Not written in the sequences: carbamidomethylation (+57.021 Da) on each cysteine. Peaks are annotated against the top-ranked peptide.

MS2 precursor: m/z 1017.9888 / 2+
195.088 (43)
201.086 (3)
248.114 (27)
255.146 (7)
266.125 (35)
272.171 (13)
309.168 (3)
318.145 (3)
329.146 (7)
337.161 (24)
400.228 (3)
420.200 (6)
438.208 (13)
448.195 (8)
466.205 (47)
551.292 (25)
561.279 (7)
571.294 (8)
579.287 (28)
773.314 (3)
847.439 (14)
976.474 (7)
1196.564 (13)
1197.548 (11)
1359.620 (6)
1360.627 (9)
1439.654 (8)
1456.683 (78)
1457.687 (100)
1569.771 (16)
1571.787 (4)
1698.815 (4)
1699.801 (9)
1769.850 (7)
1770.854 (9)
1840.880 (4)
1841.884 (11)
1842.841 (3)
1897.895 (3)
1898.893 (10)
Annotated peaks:
272.171: y2 +PR
400.228: y3 +Q
571.294: y5 +GN
847.439: y7 +YL
976.474: y8 +E
1196.564: y10 +GY
1359.620: y11 +Y
1456.683: y12 +P
1569.771: y13 +L
1698.815: y14 +E
1769.850: y15 +A
1840.880: y16 +A
1897.895: y17 +G
195.088: b2 +HG
266.125: b3 +A
337.161: b4 +A
466.205: b5 +E
579.287: b6 +L
255.146: y2-17
1439.654: y12-17
248.114: b3-18
448.195: b5-18
561.279: b6-18
1842.841: b17-18
309.168: a4
438.208: a5
551.292: a6
201.086: internal AE
318.145: internal PYG
329.146: internal GAAE
773.314: internal PYGYEY
1360.627: y11 13C
1457.687: y12 13C
1770.854: y15 13C
Assignment: HGAAELPYGYEYLGNQPR
Probability: 99%
PTMs: none
Monoisotopic mass: 2033.9595 Da
Precursor error: +1.7 ppm
Explained intensity: 92%
Protein match: Dynein heavy chain (LMXM_14_1060, E9APV2)
Residues: 1236-1253
Observed mass: 2033.963 Da

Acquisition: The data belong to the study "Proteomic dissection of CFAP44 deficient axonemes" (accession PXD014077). Taxon: Leishmania mexicana MHOM/GT/2001/U1103. Sample details: strain: MHOM/GT/2001/U1103 Cas9 T7; material: flagellar skeletons (axonemes) of promastigotes; genotype: parental (Cas9 T7); extract: detergent- and salt-insoluble flagellar skeleton fraction. Cleaved with trypsin. Spectra were acquired by HCD fragmentation; the instrument was Q Exactive.